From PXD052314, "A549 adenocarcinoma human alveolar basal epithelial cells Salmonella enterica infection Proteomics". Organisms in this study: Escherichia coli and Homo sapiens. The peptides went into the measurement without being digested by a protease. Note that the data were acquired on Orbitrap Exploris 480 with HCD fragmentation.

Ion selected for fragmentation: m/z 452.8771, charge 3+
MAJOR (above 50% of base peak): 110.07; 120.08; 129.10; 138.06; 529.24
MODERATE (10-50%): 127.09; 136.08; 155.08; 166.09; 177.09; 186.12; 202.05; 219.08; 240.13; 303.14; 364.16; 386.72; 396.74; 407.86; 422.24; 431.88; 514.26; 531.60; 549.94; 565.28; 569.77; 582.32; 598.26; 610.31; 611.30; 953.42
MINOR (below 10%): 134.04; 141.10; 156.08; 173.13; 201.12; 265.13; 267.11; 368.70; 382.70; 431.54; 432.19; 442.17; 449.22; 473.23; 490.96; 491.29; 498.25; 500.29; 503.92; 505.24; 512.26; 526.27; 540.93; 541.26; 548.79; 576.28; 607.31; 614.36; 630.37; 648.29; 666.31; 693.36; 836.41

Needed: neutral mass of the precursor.
1355.609 Da; that is (m/z − 1.00728) times 3.

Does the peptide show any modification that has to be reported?
Yes, the peptide has oxidation on M2.

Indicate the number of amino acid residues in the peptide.
11 residues.

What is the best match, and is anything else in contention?
AM(+15.99)GKTWHPEHF
Chance of being right: 0.99

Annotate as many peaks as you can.
m/z 110.07: imm H
m/z 120.08: imm F
m/z 155.08: b2-CH4SO
m/z 166.09: y1
m/z 219.08: b2
m/z 265.13: y4++
m/z 303.14: y2
m/z 364.16: int HPE
m/z 431.54: prec-CH4SO+++
m/z 431.88: prec-CH4SO+++ iso1
m/z 432.19: y3
m/z 505.24: b5
m/z 529.24: y4
m/z 541.26: y8++
m/z 569.77: y9++
m/z 648.29: y5-H2O
m/z 666.31: y5
m/z 953.42: y7

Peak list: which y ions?
y1, y2, y3, y4, y5, y7, y8 and y9.

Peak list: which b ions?
b2 and b5.